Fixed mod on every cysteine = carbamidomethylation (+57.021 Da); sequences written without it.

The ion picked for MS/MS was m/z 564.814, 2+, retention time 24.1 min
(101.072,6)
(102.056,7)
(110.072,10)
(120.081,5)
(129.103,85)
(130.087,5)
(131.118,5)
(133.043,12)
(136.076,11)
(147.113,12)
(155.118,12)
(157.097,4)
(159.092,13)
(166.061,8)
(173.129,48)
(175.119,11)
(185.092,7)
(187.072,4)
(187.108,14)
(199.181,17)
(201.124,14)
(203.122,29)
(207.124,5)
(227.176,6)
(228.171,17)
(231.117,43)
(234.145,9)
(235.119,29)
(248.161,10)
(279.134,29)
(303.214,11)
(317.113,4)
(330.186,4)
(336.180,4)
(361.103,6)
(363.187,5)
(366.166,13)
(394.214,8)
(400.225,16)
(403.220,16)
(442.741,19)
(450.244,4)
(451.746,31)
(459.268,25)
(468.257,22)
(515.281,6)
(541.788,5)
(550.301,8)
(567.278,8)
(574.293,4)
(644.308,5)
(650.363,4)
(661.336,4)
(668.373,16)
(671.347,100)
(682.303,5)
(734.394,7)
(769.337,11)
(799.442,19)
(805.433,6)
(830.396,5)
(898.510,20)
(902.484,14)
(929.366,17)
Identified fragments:
* 175.119 = y1
* 459.268 = y4
* 574.293 = y5
* 671.347 = y6
* 336.180 = y6^2
* 799.442 = y7
* 400.225 = y7^2
* 898.510 = y8
* 515.281 = y9^2
* 231.117 = b2
* 330.186 = b3
* 279.134 = y5-NH3^2
* 203.122 = a2
* 101.072 = imm. Q
Ranked matches:
1) VMVKPDGVQR (99%)
Modifications: none
Calculated monoisotopic mass: 1127.6121 Da
Matched intensity: 34%
Bond coverage: 7 of 9
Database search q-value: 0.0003
Observed mass: 1127.613 Da
Stretches of unproven order: G7-Q9

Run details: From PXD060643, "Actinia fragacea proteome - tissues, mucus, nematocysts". Sample source (organism): Actinia fragacea. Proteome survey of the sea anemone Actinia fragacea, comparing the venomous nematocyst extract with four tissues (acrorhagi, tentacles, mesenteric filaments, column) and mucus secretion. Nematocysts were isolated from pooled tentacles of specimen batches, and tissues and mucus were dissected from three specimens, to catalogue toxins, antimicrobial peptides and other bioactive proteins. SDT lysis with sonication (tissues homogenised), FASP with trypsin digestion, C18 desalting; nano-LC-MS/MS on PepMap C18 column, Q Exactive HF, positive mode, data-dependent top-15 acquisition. Recorded for this sample: extract: SDT buffer protein extract, trypsin digest. The proteins underwent trypsin digestion. Instrument used: Q Exactive HF. Fragmentation used: HCD.